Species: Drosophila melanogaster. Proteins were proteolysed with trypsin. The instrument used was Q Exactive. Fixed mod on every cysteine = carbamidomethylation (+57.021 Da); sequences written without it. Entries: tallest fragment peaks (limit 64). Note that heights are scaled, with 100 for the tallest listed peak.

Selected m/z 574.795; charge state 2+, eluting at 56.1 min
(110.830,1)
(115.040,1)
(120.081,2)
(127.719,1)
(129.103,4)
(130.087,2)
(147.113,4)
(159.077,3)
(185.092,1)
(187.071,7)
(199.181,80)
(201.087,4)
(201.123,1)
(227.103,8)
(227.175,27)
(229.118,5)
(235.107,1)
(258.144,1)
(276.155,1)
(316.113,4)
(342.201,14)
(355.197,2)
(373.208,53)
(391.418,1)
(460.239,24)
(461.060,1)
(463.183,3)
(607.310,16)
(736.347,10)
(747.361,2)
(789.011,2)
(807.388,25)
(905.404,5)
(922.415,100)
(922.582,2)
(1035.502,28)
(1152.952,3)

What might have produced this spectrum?
ILDAEFSPEK (99%)

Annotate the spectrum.
y1 at 147.113; y2 at 276.155; y3 at 373.208; y4 at 460.239; y5 at 607.310; y6 at 736.347; y7 at 807.388; y8 at 922.415; y9 at 1035.502; b2 at 227.175; b3 at 342.201; y1-H2O at 129.103; y1-NH3 at 130.087; y2-H2O at 258.144; y3-H2O at 355.197; a2 at 199.181; int. DA-CO at 159.077; int. SP at 185.092; int. DA at 187.071; int. AE at 201.087; int. LD-CO at 201.123; int. PE at 227.103; int. LD at 229.118; int. FS at 235.107; int. DAE at 316.113; int. DAEF at 463.183; imm F at 120.081

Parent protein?
Male fertility factor kl5 (kl-5, Q5LJN5), residues 3317 to 3326.

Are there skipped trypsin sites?
The peptide contains none.